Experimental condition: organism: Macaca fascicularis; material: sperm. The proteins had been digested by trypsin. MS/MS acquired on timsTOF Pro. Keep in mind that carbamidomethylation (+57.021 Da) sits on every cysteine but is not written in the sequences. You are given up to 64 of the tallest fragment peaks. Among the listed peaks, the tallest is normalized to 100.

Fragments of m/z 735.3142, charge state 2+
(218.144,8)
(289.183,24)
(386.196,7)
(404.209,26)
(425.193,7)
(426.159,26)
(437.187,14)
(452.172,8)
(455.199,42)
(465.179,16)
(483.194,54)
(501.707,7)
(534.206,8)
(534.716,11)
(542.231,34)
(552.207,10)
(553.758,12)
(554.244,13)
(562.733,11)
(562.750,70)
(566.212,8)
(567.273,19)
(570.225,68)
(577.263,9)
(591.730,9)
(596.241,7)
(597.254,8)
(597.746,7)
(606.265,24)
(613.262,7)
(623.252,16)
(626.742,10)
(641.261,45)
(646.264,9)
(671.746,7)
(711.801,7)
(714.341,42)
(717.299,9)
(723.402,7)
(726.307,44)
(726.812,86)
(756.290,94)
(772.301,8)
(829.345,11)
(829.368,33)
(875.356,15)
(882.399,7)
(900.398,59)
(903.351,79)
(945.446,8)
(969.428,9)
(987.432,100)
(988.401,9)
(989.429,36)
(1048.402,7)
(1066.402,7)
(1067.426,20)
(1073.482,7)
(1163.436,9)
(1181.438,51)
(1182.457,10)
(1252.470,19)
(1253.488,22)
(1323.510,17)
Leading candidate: [-17.0265]-QFSHSADFYDAAK [99%]
PTMs: cyclisation to pyroglutamate on the N-terminus | Precursor error: -8.2 ppm | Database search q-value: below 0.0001 | Residues the ladder does not order: Q1-F2
Fragment ions: 987.432 y9, 756.290 b7, 726.812 prec-NH3++, 903.351 b8, 562.750 y10++, 570.225 b5, 900.398 y8, 483.194 b4, 1181.438 b10, 641.261 b6, 726.307 prec-H2O++, 714.341 y6, 455.199 a4, 542.231 a5, 829.368 y7, 426.159 internal DFY, 404.209 y4, 289.183 y3, 606.265 y11++, 1252.470 b11, 567.273 y5, 1323.510 b12, 465.179 b4-H2O, 623.252 b6-H2O, 875.356 a8, 554.244 y10-NH3++, 552.207 b5-H2O, 626.742 b11++, 969.428 y9-H2O, 1163.436 b10-H2O, 218.144 y2, 597.254 y11-H2O++, 1066.402 b9, 597.746 y11-NH3++, 882.399 y8-H2O, 386.196 y4-H2O, 1048.402 b9-H2O